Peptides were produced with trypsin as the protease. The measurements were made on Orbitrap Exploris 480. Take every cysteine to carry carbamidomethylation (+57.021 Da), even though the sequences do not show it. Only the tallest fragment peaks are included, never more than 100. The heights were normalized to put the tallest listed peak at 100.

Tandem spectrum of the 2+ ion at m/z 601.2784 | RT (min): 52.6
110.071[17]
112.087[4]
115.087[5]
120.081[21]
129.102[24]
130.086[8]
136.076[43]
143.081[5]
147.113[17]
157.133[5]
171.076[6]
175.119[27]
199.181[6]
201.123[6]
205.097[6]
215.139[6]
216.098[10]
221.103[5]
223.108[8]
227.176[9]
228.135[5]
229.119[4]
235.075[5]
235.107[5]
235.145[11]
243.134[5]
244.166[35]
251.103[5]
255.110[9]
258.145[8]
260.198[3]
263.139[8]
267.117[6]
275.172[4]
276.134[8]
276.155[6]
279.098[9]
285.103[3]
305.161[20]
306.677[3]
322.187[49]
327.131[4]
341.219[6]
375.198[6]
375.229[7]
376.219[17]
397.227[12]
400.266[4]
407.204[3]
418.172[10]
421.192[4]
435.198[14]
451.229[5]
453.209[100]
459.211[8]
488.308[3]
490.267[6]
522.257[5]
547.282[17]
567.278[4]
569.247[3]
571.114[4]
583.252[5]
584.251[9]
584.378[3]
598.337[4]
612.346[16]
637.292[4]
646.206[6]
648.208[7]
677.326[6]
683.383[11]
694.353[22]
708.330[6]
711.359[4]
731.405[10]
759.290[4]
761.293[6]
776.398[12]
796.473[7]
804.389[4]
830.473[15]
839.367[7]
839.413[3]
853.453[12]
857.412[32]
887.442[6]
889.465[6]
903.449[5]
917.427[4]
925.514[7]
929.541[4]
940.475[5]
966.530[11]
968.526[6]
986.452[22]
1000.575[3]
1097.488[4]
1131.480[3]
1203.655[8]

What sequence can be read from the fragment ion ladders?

The precursor ion at m/z 601.2784 carries charge 2+, so its neutral mass is 1200.542 Da.

y series | from C-terminus | start H2O + H+ (19.018):
y1 175.119: +156.101 = R
y3 375.229: +200.110 = possibly L/I + S, or T + V (order not shown)
y4 490.267: +115.038 = D
y5 547.282: +57.015 = G
y6 694.353: +147.071 = F
y7 857.412: +163.059 = Y
y8 986.452: +129.040 = E
The gap from the last y ion to the whole peptide (MH+) is 215.10, which corresponds to possibly N + T, or Q + S (order not shown)

Sequence with mass gaps: <gap 215.10>EYFGD<gap 200.110>R.

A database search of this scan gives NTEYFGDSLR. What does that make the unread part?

215.10: NT, 215.091 by calculation
200.110: SL, 200.116 by calculation
Its calculated mass is 1200.541 Da, and the precursor gives 1200.542.

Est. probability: 0.99
Assigned peaks: {"y1": 175.12, "y3": 375.23, "y4": 490.27, "y5": 547.28, "y6": 694.35, "y7": 857.41, "y8": 986.45, "b2": 216.10, "y6-NH3": 677.33, "y7-H2O": 839.41, "b3-H2O": 327.13, "imm(R-NH3)": 112.09, "imm(F)": 120.08, "imm(Y)": 136.08}